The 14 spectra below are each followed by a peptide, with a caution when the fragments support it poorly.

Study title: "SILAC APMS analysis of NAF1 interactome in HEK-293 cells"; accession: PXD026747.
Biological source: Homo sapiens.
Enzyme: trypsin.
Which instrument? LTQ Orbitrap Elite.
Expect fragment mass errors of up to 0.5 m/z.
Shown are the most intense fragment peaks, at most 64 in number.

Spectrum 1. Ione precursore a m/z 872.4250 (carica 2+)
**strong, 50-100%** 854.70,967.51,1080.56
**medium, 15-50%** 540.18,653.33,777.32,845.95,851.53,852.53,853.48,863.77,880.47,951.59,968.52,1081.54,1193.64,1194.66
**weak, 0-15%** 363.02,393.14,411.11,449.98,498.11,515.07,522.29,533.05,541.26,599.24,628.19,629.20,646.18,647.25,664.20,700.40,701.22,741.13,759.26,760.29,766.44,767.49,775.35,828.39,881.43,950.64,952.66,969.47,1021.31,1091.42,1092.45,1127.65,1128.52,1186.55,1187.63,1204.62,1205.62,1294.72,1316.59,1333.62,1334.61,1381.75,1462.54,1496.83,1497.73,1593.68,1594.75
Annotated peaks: 411.11 (y3 +EMK(+4)), 540.18 (y4 +E), 653.33 (y5 +L), 766.44 (y6 +L), 880.47 (y7 +N), 967.51 (y8 +S), 1080.56 (y9 +L), 1193.64 (y10 +L), 1294.72 (y11 +T), 1381.75 (y12 +S), 1496.83 (y13 +D), 363.02 (b3 +C(cam)SD), 449.98 (b4 +S), 664.20 (b6 +TL), 777.32 (b7 +L), 1091.42 (b10 +SNL), 1204.62 (b11 +L), 1333.62 (b12 +E), 1462.54 (b13 +E), 1593.68 (b14 +M), 393.14 (y3-H2O), 522.29 (y4-H2O), 533.05 (b5-H2O), 646.18 (b6-H2O), 759.26 (b7-H2O), 1186.55 (b11-H2O), 1187.63 (b11-NH3), 1316.59 (b12-NH3), 541.26 (y4 13C), 760.29 (b7-H2O 13C), 767.49 (y6 13C), 881.43 (y7 13C), 968.52 (y8 13C), 1081.54 (y9 13C), 1092.45 (b10 13C), 1194.66 (y10 13C), 1205.62 (b11 13C), 1334.61 (b12 13C)
First choice: C(cam)SDSTLLSNLLEEMK(+4) - very strong
Theoretical neutral mass: 1742.8368 Da | Mass error: -0.8 ppm | Organism: Homo sapiens

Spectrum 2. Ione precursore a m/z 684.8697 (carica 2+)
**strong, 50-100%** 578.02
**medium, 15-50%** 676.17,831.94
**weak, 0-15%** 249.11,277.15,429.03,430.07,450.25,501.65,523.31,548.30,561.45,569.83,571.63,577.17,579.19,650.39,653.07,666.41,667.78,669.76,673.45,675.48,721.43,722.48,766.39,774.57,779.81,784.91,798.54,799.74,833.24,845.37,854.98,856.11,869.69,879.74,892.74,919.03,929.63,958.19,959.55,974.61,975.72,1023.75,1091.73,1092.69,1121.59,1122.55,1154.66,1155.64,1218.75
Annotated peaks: 798.54 (y6), 1154.66 (y9 +PQM), 578.02 (y9++), 676.17 (p-H2O++), 1155.64 (y9 13C)
First choice: LTPQMFQQLMK(+4) - strong
Theoretical neutral mass: 1367.7243 Da | Mass error: +0.4 ppm | Organism: Homo sapiens

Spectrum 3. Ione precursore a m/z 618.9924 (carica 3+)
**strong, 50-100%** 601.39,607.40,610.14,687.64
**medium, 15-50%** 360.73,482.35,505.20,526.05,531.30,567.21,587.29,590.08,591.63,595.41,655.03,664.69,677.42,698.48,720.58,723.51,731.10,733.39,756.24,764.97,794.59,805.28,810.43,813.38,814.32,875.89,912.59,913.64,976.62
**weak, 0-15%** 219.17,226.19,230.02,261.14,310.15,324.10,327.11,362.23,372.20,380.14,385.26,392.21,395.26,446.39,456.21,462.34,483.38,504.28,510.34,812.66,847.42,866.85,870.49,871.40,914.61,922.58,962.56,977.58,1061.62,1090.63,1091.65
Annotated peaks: 395.26 (y3 +TIR(+6)), 482.35 (y4 +S), 595.41 (y5 +L), 723.51 (y6 +Q), 362.23 (y6++), 794.59 (y7 +A), 922.58 (y8 +Q), 526.05 (y9++ +Q), 590.08 (y10++ +Q), 677.42 (b6), 1061.62 (b9 +QQQ), 531.30 (b9++), 567.21 (b10++ +A), 687.64 (b12++ +QL), 731.10 (b13++ +S), 219.17 (a2), 805.28 (y14++ or b7), 483.38 (y4 13C)
First choice: VFSDEVQQQAQLSTIR(+6) - strong
Theoretical neutral mass: 1853.9579 Da | Mass error: -1.3 ppm | Organism: Homo sapiens

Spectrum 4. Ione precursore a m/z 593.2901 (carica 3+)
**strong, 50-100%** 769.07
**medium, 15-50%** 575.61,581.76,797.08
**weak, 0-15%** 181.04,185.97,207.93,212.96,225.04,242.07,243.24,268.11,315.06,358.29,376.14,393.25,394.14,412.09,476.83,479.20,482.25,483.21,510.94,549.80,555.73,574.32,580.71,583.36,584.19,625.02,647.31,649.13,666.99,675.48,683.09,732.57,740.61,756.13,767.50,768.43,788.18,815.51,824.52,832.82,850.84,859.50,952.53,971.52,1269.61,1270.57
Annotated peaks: 181.04 (y1 +R(+6)), 268.11 (y2 +S), 815.51 (y7), 476.83 (y8++ +H), 647.31 (y11++ +NNL), 683.09 (y12++ +A), 740.61 (y13++ +D), 769.07 (y14++ +G), 832.82 (y15++ +Q), 555.73 (y15+++), 242.07 (b2 +LQ), 510.94 (b10++), 584.19 (b11++ +F), 756.13 (b14++ +EVD), 549.80 (y15-H2O+++), 225.04 (b2-NH3), 575.61 (b11-H2O++ or b11-NH3++), 581.76 (y10-NH3++ or y10-H2O++)
First choice: LQGDANNLHGFEVDSR(+6) - very strong
Theoretical neutral mass: 1776.8487 Da | Mass error: -0.1 ppm | Organism: Homo sapiens

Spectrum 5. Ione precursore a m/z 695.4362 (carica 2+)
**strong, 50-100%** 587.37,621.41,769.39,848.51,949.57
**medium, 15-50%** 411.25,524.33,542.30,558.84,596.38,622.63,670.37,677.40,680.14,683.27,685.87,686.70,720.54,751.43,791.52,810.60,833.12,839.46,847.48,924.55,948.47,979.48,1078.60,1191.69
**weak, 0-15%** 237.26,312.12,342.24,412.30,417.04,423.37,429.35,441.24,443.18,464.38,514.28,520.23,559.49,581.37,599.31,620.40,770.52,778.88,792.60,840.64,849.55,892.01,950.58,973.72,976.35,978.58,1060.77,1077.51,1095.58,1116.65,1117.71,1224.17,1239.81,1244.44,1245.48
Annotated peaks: 411.25 (y3 +FIK(+4)), 524.33 (y4 +I), 621.41 (y5 +P), 720.54 (y6 +V), 791.52 (y7 +A), 848.51 (y8 +G), 949.57 (y9 +T), 1078.60 (y10 +E), 1191.69 (y11 +I), 596.38 (y11++), 312.12 (b3 +VVI), 441.24 (b4 +E), 542.30 (b5 +T), 599.31 (b6 +G), 670.37 (b7 +A), 769.39 (b8 +V), 979.48 (b10 +PI), 1239.81 (b12 +FI), 587.37 (y11-H2O++), 423.37 (b4-H2O), 581.37 (b6-H2O), 751.43 (b8-H2O), 514.28 (a5), 686.70 (p-H2O++), 412.30 (y3 13C), 770.52 (b8 13C), 792.60 (y7 13C), 849.55 (y8 13C), 950.58 (y9 13C)
First choice: VVIETGAVPIFIK(+4) - very strong
Theoretical neutral mass: 1388.8581 Da | Mass error: -0.2 ppm | Organism: Homo sapiens

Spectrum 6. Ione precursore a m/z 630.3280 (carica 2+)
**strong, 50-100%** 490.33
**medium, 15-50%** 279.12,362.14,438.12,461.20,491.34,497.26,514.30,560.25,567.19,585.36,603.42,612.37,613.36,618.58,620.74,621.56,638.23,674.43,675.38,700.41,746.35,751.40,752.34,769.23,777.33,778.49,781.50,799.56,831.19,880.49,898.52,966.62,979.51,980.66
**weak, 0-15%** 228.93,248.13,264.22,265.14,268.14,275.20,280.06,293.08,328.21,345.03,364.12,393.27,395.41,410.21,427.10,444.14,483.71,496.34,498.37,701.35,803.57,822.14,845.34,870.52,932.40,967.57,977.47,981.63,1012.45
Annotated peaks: 248.13 (y2 +ND), 362.14 (y3 +N), 461.20 (y4 +V), 560.25 (y5 +V), 746.35 (y7 +AD), 845.34 (y8 +V), 932.40 (y9 +S), 328.21 (b3 +LIT), 514.30 (b5 +SV), 585.36 (b6 +A), 700.41 (b7 +D), 799.56 (b8 +V), 898.52 (b9 +V), 1012.45 (b10 +N), 444.14 (y4-NH3), 496.34 (b5-H2O), 781.50 (b8-H2O), 880.49 (b9-H2O), 870.52 (a9), 621.56 (p-H2O++), 701.35 (b7 13C)
First choice: LITSVADVVNND - very strong
Theoretical neutral mass: 1258.6405 Da | Mass error: +0.8 ppm | Organism: Homo sapiens

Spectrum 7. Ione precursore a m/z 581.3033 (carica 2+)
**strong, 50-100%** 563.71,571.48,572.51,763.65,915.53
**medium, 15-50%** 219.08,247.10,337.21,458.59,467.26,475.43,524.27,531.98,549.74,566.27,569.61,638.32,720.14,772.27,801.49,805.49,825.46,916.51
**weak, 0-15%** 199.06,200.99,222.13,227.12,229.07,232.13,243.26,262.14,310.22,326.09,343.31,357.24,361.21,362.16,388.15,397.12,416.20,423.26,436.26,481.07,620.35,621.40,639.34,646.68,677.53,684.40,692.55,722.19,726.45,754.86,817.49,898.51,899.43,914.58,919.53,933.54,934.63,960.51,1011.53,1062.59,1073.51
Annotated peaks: 310.22 (y2 +ER(+6)), 423.26 (y3 +L), 801.49 (y6 +YNT), 915.53 (y7 +N), 458.59 (y7++), 1062.59 (y8 +F), 531.98 (y8++), 247.10 (b2 +VF), 361.21 (b3 +N), 898.51 (y7-NH3), 229.07 (b2-H2O), 343.31 (b3-H2O), 722.19 (b6-NH3), 219.08 (a2), 524.27 (b4 or y4), 638.32 (y5 or b5), 572.51 (p-H2O++), 362.16 (b3 13C), 899.43 (y7-NH3 13C), 916.51 (y7 13C)
First choice: VFNYNTLER(+6) - very strong
Theoretical neutral mass: 1160.5922 Da | Mass error: -0.1 ppm | Organism: Homo sapiens

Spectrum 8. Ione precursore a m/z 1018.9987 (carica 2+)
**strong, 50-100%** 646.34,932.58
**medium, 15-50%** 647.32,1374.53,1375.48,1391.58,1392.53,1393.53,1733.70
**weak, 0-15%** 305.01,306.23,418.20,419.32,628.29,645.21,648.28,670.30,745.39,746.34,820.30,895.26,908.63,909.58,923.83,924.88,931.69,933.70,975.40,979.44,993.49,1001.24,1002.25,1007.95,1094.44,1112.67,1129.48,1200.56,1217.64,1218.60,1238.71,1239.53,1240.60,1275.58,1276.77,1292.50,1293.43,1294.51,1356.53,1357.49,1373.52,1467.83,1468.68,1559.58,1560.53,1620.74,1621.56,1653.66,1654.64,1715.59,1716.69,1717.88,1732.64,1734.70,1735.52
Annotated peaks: 305.01 (y3 +PGK(+4)), 418.20 (y4 +L), 646.34 (y6 +PM), 745.39 (y7 +V), 908.63 (y8 +Y), 1238.71 (y11 +NSE), 975.40 (y18++), 1129.48 (b11), 1292.50 (b12 +Y), 1391.58 (b13 +V), 1732.64 (b16 +PML), 628.29 (y6-H2O), 895.26 (b9-H2O), 1275.58 (b12-NH3), 1373.52 (b13-H2O), 1374.53 (b13-NH3), 1715.59 (b16-NH3), 1276.77 (b12-NH3 13C), 1375.48 (b13-NH3 13C), 1716.69 (b16-NH3 13C)
First choice: SSPLGQNDNSEYVPMLPGK(+4) - very strong
Theoretical neutral mass: 2035.9823 Da | Mass error: +0.3 ppm | Organism: Homo sapiens

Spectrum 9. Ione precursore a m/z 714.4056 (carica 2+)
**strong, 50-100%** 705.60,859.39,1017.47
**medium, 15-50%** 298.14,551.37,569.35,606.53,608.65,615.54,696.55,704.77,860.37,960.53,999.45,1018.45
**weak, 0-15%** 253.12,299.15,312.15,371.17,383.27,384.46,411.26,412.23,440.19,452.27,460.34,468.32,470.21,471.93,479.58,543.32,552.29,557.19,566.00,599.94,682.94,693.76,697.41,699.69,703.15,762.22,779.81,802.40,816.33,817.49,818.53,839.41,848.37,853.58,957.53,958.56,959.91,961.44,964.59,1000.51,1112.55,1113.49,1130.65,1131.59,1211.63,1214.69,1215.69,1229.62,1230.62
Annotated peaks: 460.34 (y3 +FK(+4)R(+6)), 817.49 (y6 +VEE), 964.59 (y7 +F), 551.37 (y8++ +H), 1215.69 (y9 +N), 608.65 (y9++), 839.41 (b7), 1229.62 (b10-H2O), 615.54 (b10-H2O++), 705.60 (p-H2O++), 818.53 (y6 13C)
First choice: LVNHFVEEFK(+4)R(+6) - very strong
Theoretical neutral mass: 1426.7966 Da | Mass error: +0.0 ppm | Organism: Homo sapiens

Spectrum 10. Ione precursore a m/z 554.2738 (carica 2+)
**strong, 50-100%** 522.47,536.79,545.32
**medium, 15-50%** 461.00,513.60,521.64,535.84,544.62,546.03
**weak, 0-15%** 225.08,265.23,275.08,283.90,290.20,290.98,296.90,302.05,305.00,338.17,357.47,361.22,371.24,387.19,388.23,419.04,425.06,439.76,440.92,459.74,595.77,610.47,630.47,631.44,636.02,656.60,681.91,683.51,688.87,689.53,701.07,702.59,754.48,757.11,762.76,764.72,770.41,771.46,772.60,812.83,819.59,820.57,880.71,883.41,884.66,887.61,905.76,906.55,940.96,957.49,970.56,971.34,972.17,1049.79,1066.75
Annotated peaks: 770.41 (y8), 883.41 (y9 +L), 970.56 (y10 +S), 225.08 (b2 +HS), 957.49 (b10), 545.32 (p-H2O++), 771.46 (y8 13C)
First choice: HSLSGSSPGM(ox)K(+4) - strong
Theoretical neutral mass: 1106.5328 Da | Mass error: +0.2 ppm | Organism: Homo sapiens

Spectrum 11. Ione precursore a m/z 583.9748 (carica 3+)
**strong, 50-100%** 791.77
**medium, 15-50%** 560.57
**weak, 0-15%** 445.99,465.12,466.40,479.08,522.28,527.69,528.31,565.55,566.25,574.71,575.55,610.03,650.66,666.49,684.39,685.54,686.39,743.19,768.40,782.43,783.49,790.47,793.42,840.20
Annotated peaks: 743.19 (y13++), 791.77 (y14++ +P), 528.31 (y14+++), 560.57 (y15+++ +P)
First choice: APPNATLEHFYLTSGK(+4) - moderate

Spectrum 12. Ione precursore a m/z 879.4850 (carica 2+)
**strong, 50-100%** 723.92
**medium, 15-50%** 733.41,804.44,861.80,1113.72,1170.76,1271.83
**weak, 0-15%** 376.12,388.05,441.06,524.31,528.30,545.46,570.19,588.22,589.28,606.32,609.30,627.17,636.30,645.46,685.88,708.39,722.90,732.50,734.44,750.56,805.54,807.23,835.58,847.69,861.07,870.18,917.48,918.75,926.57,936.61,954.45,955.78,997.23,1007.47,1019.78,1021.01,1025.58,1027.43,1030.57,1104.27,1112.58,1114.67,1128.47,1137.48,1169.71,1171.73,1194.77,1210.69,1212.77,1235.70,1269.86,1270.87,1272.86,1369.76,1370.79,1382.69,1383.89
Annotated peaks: 376.12 (y3 +PQK(+4)), 636.30 (y5 +LF), 733.41 (y6 +P), 804.44 (y7 +A), 917.48 (y8 +I), 1113.72 (y10 +PV), 1170.76 (y11 +G), 1271.83 (y12 +T), 1370.79 (y13 +V), 750.56 (y14++ +E), 388.05 (b3 +EEE), 588.22 (b5 +VT), 954.45 (b9), 1025.58 (b10 +A), 1235.70 (b12 +PL), 1382.69 (b13 +F), 570.19 (b5-H2O), 627.17 (b6-H2O), 1007.47 (b10-H2O), 870.18 (p-H2O++), 734.44 (y6 13C), 805.54 (y7 13C), 1114.67 (y10 13C), 1171.73 (y11 13C), 1272.86 (y12 13C)
First choice: EEEVTGPVIAPLFPQK(+4) - very strong
Theoretical neutral mass: 1756.9549 Da | Mass error: +0.3 ppm | Organism: Homo sapiens

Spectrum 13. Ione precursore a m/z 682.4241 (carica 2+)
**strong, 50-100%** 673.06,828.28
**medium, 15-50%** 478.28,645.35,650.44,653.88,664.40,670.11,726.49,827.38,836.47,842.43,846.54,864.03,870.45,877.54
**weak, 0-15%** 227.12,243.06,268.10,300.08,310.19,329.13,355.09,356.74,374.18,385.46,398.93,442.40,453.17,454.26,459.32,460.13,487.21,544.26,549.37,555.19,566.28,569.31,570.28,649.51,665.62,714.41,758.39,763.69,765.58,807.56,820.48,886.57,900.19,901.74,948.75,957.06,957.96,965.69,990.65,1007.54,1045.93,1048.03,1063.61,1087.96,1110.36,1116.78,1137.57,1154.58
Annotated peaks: 478.28 (y4), 549.37 (y5 +A), 650.44 (y6 +T), 820.48 (y8 +GI), 877.54 (y9 +G), 990.65 (y10 +I), 1137.57 (y11 +F), 569.31 (y11++), 227.12 (b2 +IL), 374.18 (b3 +F), 544.26 (b5 +IG), 714.41 (b7 +GI), 886.57 (b9 +TA), 965.69 (b10-H2O), 459.32 (a4), 673.06 (p-H2O++)
First choice: ILFIGGITAPTVR(+6) - very strong
Theoretical neutral mass: 1362.8331 Da | Mass error: +0.4 ppm | Organism: Homo sapiens

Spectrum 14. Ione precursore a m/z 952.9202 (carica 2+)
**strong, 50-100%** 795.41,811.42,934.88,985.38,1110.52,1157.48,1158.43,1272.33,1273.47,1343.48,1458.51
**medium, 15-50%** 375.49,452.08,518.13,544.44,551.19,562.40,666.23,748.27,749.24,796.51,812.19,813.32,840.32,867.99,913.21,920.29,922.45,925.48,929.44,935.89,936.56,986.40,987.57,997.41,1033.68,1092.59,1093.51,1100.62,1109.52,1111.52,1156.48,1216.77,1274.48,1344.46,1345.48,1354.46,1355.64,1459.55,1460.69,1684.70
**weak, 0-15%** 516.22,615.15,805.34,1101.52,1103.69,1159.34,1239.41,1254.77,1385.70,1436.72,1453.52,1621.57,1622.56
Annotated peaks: 452.08 (y4), 551.19 (y5 +V), 666.23 (y6 +D), 813.32 (y7 +F), 985.38 (y9 +GD), 1157.48 (y11 +GD), 1272.33 (y12 +D), 1343.48 (y13 +A), 1458.51 (y14 +D), 1621.57 (y15 +Y), 811.42 (y15++), 867.99 (y16++ +I), 748.27 (b7), 805.34 (b8 +G), 920.29 (b9 +D), 1239.41 (b12 +GDF), 1354.46 (b13 +D), 1453.52 (b14 +V), 615.15 (b6-H2O), 749.24 (b7 13C), 986.40 (y9 13C), 1158.43 (y11 13C), 1273.47 (y12 13C), 1344.46 (y13 13C), 1355.64 (b13 13C), 1459.55 (y14 13C), 1622.56 (y15 13C)
First choice: LGIYDADGDGDFDVDDAK(+4) - very strong
Theoretical neutral mass: 1903.8261 Da | Mass error: -0.2 ppm | Organism: Homo sapiens